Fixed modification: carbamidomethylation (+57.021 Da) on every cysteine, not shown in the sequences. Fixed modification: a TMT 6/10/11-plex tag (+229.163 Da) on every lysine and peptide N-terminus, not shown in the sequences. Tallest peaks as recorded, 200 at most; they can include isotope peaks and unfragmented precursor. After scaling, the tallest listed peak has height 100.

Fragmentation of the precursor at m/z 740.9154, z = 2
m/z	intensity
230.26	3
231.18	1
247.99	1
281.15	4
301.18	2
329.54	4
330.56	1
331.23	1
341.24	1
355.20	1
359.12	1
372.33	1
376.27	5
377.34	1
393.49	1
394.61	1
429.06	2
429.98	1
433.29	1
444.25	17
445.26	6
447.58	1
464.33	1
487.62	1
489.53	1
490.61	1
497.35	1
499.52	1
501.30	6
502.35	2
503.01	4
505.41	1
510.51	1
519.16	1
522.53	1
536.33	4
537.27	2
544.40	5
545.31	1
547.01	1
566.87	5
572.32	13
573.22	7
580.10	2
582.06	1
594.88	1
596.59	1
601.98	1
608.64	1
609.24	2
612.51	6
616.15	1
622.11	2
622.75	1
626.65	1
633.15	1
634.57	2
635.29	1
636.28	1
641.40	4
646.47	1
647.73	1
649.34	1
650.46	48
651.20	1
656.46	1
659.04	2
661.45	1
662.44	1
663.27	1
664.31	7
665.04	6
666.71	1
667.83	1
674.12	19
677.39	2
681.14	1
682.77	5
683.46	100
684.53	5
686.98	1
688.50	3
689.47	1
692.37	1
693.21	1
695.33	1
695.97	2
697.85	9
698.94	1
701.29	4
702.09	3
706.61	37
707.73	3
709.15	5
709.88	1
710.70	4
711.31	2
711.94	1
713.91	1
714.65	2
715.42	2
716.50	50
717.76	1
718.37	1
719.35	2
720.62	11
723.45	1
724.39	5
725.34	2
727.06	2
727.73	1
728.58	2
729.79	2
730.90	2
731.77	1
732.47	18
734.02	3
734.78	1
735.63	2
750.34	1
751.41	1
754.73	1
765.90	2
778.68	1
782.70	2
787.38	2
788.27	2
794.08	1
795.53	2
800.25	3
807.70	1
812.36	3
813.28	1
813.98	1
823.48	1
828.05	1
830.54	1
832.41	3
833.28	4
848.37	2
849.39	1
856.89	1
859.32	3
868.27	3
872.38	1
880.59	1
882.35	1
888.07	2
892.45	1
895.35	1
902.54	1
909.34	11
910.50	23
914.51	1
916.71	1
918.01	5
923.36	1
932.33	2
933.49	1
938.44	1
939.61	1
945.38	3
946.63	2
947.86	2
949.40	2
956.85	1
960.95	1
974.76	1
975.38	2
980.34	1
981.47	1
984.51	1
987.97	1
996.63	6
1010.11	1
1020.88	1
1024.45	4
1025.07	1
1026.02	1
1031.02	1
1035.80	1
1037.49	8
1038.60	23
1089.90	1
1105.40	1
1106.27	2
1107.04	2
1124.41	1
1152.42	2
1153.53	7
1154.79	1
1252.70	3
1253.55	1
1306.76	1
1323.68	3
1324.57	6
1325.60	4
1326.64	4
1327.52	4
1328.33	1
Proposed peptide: VDGAPYLCK
Estimated confidence: fairly high
PTMs: only the fixed ones
Error: +0.1 ppm
Share of listed intensity explained: 11%
Bonds covered: 7 of 8
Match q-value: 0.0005
Protein: Disco-interacting protein 2 homolog A (Dip2a, Q8BWT5)
Position in protein: 685-693
Neutral mass: 1479.816 Da
Identified fragments:
mz,ion
376.27,y1
377.34,y1 isotope
444.25,b2
445.26,b2 isotope
501.30,b3
502.35,b3 isotope
536.33,y2
572.32,b4
641.40,a5
812.36,y4
813.28,y4 isotope
832.41,b6
909.34,y5
1037.49,y7

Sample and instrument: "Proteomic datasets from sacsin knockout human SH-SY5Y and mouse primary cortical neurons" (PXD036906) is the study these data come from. The sample under study is from Mus musculus. Cleaved with trypsin. Fragmentation method: CID. Fragments were measured at unit resolution, so match them within 0.5 m/z.